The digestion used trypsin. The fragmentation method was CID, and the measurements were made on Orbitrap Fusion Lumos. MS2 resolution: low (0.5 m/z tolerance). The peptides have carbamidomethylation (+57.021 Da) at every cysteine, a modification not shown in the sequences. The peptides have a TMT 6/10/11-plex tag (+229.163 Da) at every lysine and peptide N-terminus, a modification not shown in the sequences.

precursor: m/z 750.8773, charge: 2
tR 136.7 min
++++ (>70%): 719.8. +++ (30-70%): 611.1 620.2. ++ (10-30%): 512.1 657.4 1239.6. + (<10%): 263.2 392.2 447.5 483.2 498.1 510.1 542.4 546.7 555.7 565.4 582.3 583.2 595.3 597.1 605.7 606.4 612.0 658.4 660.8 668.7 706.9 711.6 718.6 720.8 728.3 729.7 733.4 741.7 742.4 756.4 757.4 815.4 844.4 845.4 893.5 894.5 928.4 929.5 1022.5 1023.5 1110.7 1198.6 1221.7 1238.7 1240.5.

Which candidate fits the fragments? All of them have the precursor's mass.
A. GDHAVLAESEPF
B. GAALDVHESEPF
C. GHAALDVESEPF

Select B (GAALDVHESEPF).

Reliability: 99%
Peak identities:
263.2  y2+ +PF
392.2  y3+ +E
844.4  y7+
542.4  b4+
657.4  b5+ +D
756.4  b6+ +V
893.5  b7+ +H
512.1  b8++ +E
555.7  b9++ +S
1238.7  b10+ +E
620.2  b10++
658.4  b5+ isotope